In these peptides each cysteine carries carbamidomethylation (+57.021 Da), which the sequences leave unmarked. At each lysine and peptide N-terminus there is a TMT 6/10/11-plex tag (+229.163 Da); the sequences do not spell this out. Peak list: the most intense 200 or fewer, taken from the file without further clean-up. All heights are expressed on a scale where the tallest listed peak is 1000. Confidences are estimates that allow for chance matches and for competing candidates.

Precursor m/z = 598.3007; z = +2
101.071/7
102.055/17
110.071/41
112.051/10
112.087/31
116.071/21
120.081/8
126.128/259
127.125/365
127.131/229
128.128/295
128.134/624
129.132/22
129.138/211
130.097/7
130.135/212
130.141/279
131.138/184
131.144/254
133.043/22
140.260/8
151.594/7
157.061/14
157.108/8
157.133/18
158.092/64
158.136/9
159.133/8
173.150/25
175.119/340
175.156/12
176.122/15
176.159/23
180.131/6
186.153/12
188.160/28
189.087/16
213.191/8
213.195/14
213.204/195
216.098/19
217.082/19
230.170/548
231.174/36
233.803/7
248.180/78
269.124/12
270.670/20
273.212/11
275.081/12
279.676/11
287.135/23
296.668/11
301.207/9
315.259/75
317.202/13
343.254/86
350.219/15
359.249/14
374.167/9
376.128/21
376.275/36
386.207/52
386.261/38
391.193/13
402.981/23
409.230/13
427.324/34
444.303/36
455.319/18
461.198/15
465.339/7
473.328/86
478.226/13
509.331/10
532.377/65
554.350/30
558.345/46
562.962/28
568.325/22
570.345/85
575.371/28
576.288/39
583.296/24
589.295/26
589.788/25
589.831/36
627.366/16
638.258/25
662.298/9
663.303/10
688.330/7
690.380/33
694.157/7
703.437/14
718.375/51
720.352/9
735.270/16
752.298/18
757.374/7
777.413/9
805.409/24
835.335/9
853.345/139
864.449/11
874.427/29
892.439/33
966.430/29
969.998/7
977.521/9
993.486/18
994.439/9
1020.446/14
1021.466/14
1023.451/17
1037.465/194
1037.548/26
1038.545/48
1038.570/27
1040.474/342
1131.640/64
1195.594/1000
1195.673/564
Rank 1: ITNCSSER 99%
Mods: only the fixed ones
Elemental formula: C44[13C]4H83N14[15N]O18S
Mass error: +0.2 ppm
Matched intensity: 67%
Cleavages seen: 7 of 7
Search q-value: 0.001
Source protein: Isoform 3 of Trafficking protein particle complex subunit 13 (TRAPPC13, A5PLN9-4)
Species: Homo sapiens
Neutral mass: 1194.587 Da
Residues whose order the peaks leave open: none
Fragment annotation: 102.055 (imm E); 112.087 (imm R-NH3); 126.128 (reporter ion); 127.125 (reporter ion); 127.131 (reporter ion); 128.128 (reporter ion); 128.134 (reporter ion); 129.132 (reporter ion); 129.138 (reporter ion); 130.135 (reporter ion); 130.141 (reporter ion); 131.138 (reporter ion); 131.144 (reporter ion); 133.043 (imm C(cam)); 157.108 (y1-H2O); 158.092 (y1-NH3); 175.119 (y1); 176.122 (y1 isotope); 230.170 (cleaved tag); 231.174 (cleaved tag isotope); 287.135 (y2-NH3); 315.259 (a1); 343.254 (b1); 374.167 (y3-NH3); 376.128 (internal-TNC); 391.193 (y3); 444.303 (b2); 461.198 (y4-NH3); 478.226 (y4); 558.345 (b3); 589.295 (precursor-H2O 2+); 589.788 (precursor-NH3 2+); 638.258 (y5); 690.380 (a4); 718.375 (b4); 735.270 (y6-NH3); 752.298 (y6); 777.413 (a5); 805.409 (b5); 835.335 (y7-H2O); 853.345 (y7); 864.449 (a6); 874.427 (b6-H2O); 892.439 (b6); 1195.594 (precursor)

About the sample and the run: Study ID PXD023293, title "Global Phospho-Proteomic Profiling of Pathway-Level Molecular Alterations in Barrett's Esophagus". The sample analysed here came from Homo sapiens. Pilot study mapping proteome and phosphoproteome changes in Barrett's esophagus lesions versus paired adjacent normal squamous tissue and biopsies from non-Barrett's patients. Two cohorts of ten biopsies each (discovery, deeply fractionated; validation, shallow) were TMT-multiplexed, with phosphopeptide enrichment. Sample details: material: esophageal biopsy; multiplexed: Barrett's esophagus, paired adjacent normal and non-Barrett's control biopsies. Digestion was done with trypsin. The mass spectrometer used for acquisition was Q Exactive HF-X. Fragments with a clear isotope pattern were recalculated as singly charged ions.